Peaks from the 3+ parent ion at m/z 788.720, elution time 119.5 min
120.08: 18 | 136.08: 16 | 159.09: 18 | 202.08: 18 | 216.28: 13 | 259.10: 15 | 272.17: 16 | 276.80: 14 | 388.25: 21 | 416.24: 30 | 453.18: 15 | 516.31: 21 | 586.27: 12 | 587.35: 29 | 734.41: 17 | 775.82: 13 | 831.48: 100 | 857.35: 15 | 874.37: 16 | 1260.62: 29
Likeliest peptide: SNGAGTMSVSLVADENPFAQGALK
Confidence: 0.90
Mods: none | Formula: C100H162N28O36S | Backbone bonds with an ion: 8 of 23 | Protein match: Gelsolin (GSN, P06396) | Protein positions: 304-327 | Protein's organism: Homo sapiens
Peak annotations: 831.48 -> y8 | 416.24 -> y8²⁺ | 1260.62 -> y12 | 587.35 -> y6 | 516.31 -> y5 | 388.25 -> y4 | 202.08 -> b2 | 120.08 -> imm. F | 734.41 -> y7 | 874.37 -> b10-H2O | 259.10 -> b3

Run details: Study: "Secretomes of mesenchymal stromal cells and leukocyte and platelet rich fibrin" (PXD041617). The material is from Homo sapiens. Experimental condition: material: L-PRF conditioned medium; extract: conditioned medium, 3 kDa ultrafiltration. Enzymatic digestion was performed using trypsin. The measurements used LTQ Orbitrap Elite as the mass spectrometer and HCD for fragmentation.